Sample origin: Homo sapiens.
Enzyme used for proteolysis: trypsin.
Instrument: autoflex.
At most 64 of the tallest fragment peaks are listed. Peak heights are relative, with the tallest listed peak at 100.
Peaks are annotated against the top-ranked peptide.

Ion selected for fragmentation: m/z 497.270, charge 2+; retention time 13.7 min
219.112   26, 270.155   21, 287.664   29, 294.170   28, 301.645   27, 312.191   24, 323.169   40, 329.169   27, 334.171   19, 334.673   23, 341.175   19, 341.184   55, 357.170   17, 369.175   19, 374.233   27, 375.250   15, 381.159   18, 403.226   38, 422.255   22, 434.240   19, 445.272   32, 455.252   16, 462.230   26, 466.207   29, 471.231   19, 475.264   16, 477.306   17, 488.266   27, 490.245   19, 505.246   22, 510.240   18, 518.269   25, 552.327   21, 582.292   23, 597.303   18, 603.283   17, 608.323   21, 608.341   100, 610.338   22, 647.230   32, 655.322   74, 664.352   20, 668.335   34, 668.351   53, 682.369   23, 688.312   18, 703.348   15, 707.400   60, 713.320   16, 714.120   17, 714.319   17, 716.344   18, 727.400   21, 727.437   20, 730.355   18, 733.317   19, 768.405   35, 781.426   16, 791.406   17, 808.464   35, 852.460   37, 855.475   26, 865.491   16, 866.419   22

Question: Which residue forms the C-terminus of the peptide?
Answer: K, lysine.

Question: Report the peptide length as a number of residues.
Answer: Residue count: 9.

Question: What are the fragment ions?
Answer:
374.23: y3 +QVK
445.27: y4 +A
608.34: y5 +Y
707.40: y6 +V
808.46: y7 +T
865.49: y8 +G
369.18: b4-NH3
603.28: b6-NH3
730.36: b7-H2O
488.27: precursor-H2O^2
462.23: internal-VYAQ

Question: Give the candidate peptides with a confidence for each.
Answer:
* QGTVYAQVK (very high)

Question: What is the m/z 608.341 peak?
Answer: The signal at m/z 608.341 is annotated y5: the last 5 residues (YAQVK), charge 1+.

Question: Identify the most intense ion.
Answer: m/z 608.341 represents y5, namely the last 5 residues (YAQVK), charge 1+.

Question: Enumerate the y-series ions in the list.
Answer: y3, y4, y5, y6, y7 and y8.